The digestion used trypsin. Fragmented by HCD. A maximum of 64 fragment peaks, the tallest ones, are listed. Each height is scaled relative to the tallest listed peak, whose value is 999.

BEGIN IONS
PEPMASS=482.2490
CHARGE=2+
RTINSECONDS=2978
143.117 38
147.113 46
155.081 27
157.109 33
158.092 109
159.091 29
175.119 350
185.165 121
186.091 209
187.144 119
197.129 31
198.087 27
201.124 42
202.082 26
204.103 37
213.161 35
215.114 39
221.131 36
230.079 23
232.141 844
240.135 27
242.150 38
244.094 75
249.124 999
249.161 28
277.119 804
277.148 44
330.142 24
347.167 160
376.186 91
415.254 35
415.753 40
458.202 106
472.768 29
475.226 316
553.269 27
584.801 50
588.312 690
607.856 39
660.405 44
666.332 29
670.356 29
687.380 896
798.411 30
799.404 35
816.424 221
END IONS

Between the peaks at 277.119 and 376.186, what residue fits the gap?
That is a gap of 99.067, so it matches valine (V) (residue mass 99.068).

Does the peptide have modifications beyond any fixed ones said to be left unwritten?
Negative.

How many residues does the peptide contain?
8 residues in total.

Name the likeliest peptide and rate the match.
FEVLQDGR (very strong)

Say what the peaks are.
| m/z | ion |
|---|---|
| 157.109 | y1-H2O |
| 158.092 | y1-NH3 |
| 175.119 | y1 |
| 185.165 | internal VL-CO |
| 213.161 | internal VL |
| 215.114 | y2-NH3 |
| 232.141 | y2 |
| 242.150 | internal LQ |
| 244.094 | internal QD |
| 249.124 | a2 |
| 277.119 | b2 |
| 330.142 | y3-NH3 |
| 347.167 | y3 |
| 376.186 | b3 |
| 458.202 | y4-NH3 |
| 475.226 | y4 |
| 588.312 | y5 |
| 670.356 | y6-NH3 |
| 687.380 | y6 |
| 798.411 | y7-H2O |
| 816.424 | y7 |

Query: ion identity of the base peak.
It is a2 at m/z 249.124: the first 2 residues (FE), charge 1+, minus CO.

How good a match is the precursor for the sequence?
Error in ppm: +1.4 (calculated m/z 482.2483).

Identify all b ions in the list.
b2 and b3.